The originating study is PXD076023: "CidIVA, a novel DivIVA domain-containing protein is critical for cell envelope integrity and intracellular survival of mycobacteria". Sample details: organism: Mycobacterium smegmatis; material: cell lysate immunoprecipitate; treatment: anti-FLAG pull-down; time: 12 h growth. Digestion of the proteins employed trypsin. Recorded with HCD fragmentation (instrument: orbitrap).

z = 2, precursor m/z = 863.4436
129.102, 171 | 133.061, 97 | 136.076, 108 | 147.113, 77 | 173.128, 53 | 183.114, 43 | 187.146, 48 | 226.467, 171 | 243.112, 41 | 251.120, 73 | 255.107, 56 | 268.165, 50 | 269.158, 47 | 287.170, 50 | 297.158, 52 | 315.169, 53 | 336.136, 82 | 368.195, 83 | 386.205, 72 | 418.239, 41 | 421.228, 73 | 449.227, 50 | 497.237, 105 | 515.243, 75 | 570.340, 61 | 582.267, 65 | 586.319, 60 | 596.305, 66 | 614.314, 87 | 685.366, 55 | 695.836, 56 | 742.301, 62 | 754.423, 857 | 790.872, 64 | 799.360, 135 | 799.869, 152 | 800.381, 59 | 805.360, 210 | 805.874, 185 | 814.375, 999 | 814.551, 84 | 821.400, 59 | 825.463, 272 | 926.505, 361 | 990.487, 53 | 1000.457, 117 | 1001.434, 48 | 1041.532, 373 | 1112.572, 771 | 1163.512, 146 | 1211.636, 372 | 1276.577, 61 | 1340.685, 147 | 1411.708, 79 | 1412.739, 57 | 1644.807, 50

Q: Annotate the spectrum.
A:
570.340: y6
754.423: y8 +PS
825.463: y9 +A
926.505: y10 +T
1041.532: y11 +D
1112.572: y12 +A
1211.636: y13 +V
1340.685: y14 +E
1411.708: y15 +A
315.169: b4
386.205: b5 +A
515.243: b6 +E
614.314: b7 +V
800.381: b9 +AD
297.158: b4-H2O
368.195: b5-H2O
497.237: b6-H2O
596.305: b7-H2O
287.170: a4
586.319: a7
268.165: internal PIG

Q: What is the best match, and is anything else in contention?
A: GGSLAEVADTAPSPIGGAR, probability 0.99

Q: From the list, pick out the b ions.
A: b4, b5, b6, b7 and b9.

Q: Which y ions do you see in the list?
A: y6, y8, y9, y10, y11, y12, y13, y14 and y15.

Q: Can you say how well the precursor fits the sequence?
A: The mass error is +1.9 ppm, as the calculated m/z is 863.4419.

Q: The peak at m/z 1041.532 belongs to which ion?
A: m/z 1041.532 is due to y11, that is, the last 11 residues (DTAPSPIGGAR), charge 1+.